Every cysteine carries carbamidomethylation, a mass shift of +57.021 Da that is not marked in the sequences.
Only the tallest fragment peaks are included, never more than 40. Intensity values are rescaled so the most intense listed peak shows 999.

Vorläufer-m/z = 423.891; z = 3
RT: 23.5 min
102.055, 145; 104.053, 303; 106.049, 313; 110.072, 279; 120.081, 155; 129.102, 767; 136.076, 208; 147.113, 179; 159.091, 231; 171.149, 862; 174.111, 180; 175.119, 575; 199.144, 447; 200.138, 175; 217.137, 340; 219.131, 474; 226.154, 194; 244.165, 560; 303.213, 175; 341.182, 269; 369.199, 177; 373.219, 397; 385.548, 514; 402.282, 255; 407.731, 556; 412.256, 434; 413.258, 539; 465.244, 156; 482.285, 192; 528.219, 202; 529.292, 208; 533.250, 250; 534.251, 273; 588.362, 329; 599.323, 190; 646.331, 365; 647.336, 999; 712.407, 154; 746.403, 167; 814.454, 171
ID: DPKDPEWVKR
P(correct): 99%
Modifications: none | Formula: C57H88N16O17 | Calculated monoisotopic mass: 1268.6513 Da | Intensity explained: 27% | Bond coverage: 8 of 9
Annotated peaks:
imm. E: 102.055
imm. W: 159.091
y1: 175.119
y2: 303.213
b3: 341.182
y9^3: 385.548
y3: 402.282
y6^2: 407.731
y7^2: 465.244
y8^2: 529.292
y4: 588.362
y6: 814.454

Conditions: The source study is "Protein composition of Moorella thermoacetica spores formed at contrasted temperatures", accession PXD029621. This sample is of Moorella thermoacetica ATCC 39073 origin. The study asks how sporulation temperature affects the structure and protein composition of Moorella thermoacetica spores. Spores were produced at the optimal (55 °C) or low-limit (45 °C) temperature, and total spore protein extracts were compared by label-free shotgun proteomics on three biological replicates per temperature. The sample: strain: ATCC 39073; material: spores; treatment: sporulation at 55 °C; medium: meat liver agar; extract: total spore protein extract. The digestion used trypsin. Which instrument and fragmentation? Exactive Plus and HCD.